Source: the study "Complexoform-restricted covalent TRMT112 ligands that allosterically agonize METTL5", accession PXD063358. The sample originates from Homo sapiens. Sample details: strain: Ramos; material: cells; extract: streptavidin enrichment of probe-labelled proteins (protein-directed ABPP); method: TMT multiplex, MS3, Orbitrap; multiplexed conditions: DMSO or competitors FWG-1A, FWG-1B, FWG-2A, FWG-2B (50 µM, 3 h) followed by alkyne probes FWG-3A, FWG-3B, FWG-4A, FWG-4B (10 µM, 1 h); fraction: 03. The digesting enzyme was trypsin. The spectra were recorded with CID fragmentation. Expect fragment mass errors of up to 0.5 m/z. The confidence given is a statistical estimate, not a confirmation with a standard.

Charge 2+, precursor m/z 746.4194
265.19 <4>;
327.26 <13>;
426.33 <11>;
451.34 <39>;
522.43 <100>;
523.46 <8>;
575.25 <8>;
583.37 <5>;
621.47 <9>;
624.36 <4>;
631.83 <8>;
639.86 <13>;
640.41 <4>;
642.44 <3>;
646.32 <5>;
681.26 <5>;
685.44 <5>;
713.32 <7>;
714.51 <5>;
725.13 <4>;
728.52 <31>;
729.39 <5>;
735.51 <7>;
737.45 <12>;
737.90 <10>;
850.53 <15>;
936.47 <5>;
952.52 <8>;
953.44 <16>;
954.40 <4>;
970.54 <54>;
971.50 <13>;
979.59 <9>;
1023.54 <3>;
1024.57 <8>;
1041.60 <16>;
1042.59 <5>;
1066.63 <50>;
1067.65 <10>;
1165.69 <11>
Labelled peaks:
m/z 451.34: y1 +K(+304.21)
m/z 522.43: y2 +A
m/z 621.47: y3 +V
m/z 735.51: y4 +N
m/z 850.53: y5 +D
m/z 979.59: y6 +E
m/z 1066.63: y7 +S
m/z 1165.69: y8 +V
m/z 583.37: y8(2+)
m/z 639.86: y9(2+) +L
m/z 327.26: b3 +NVL
m/z 426.33: b4 +V
m/z 642.44: b6 +SE
m/z 970.54: b9 +DNV
m/z 1041.60: b10 +A
m/z 624.36: b6-H2O
m/z 952.52: b9-H2O
m/z 953.44: b9-NH3
m/z 1023.54: b10-H2O
m/z 1024.57: b10-NH3
m/z 737.45: precursor-H2O(2+)
m/z 523.46: y2 13C
m/z 954.40: b9-NH3 13C
m/z 971.50: b9 13C
m/z 1042.59: b10 13C
m/z 1067.65: y7 13C
Best match: NVLVSEDNVAK(+304.21)
Assignment confidence: 0.99
Mods: a TMTpro tag on K11
Calculated mass: 1490.8265 Da
Precursor mass error: -1.5 ppm
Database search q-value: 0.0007
Species: Homo sapiens
Precursor neutral mass: 1490.824 Da
Order not fixed by the main ion series: N1-V2